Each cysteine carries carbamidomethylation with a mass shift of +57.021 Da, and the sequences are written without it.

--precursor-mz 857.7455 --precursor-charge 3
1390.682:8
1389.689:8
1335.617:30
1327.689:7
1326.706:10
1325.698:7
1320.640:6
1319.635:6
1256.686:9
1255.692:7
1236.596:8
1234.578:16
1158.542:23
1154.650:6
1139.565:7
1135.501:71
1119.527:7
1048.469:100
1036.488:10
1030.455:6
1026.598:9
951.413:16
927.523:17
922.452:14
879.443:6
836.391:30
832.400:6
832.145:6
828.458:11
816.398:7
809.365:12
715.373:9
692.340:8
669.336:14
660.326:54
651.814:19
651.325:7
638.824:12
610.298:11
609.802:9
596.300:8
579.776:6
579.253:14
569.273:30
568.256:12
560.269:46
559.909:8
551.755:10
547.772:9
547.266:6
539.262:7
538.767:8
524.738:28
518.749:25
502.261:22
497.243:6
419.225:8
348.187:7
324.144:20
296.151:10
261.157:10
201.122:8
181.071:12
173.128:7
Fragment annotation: 261.157 [y3], 348.187 [y4], 419.225 [y5], 579.253 [y6], 692.340 [y7], 836.391 [y9], 951.413 [y10], 1048.469 [y11], 524.738 [y11++], 1135.501 [y12], 568.256 [y12++], 1234.578 [y13], 1335.617 [y14], 181.071 [b1], 809.365 [b7], 922.452 [b8], 1036.488 [b9], 518.749 [b9++], 569.273 [b10++], 1236.596 [b11], 669.336 [b12++], 1030.455 [y11-H2O], 816.398 [y17-H2O++], 1119.527 [b10-H2O], 560.269 [b10-H2O++], 609.802 [b11-H2O++], 610.298 [b11-NH3++], 1319.635 [b12-H2O], 1320.640 [b12-NH3], 660.326 [b12-H2O++], 173.128 [internal TV-CO], 201.122 [internal TV]
Best candidate: [Carbamyl]-HIGHTGYLNTVTVSPDGSLCASGGK 0.99
Modified residues: carbamylation on the N-terminus; Mass error: -1.4 ppm; Protein match: Small ribosomal subunit protein RACK1 (RACK1, P63244); Protein positions: 188-212; Precursor neutral mass: 2570.215 Da; Stretches of unproven order: I2-Y7, G17-S18, G23-K25

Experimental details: The sample is from Homo sapiens. The fragmentation method was HCD.